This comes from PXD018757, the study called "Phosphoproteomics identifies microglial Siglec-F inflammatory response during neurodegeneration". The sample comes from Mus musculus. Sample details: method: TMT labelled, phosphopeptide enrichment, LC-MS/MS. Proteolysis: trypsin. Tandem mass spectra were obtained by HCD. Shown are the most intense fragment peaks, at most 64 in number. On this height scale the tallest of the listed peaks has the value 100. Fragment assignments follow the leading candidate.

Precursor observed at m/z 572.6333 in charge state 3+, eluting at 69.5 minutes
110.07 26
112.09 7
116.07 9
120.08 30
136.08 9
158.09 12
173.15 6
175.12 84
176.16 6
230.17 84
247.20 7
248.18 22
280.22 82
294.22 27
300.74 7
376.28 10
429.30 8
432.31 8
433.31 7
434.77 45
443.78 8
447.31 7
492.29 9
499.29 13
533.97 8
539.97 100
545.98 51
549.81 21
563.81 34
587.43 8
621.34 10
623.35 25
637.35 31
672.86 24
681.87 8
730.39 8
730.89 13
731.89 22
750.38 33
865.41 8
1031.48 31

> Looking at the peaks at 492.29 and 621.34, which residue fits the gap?
The gap amounts to 129.05; the matching residue is glutamate (E) at residue mass 129.04.

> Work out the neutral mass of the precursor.
1714.878 Da, i.e. (m/z − 1.00728) × 3.

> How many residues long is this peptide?
Residues: 10.

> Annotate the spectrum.
y1 +R at 175.12, y4 +FAV at 492.29, y5 +E at 621.34, y6 +E at 750.38, y7 +D at 865.41, b1 +[TMT6plex]-K[TMT6plex] at 587.43, b1(2+) at 294.22, y1-NH3 at 158.09, y9-H3PO4 at 1031.48, b4-H3PO4(2+) at 434.77, b5-H3PO4(2+) at 499.29, b6-H3PO4(2+) at 563.81, b7-H3PO4(2+) at 637.35, b8-H3PO4(2+) at 672.86, prec-H3PO4(3+) at 539.97, immonium R-NH3 at 112.09, immonium F at 120.08, intact tag at 230.17

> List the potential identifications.
1. [TMT6plex]-K[TMT6plex]PS[Phospho]DEEFAVR [0.99]

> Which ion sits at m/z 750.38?
m/z 750.38, ion y6, the last 6 residues (EEFAVR), charge 1+.

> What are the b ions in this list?
b1.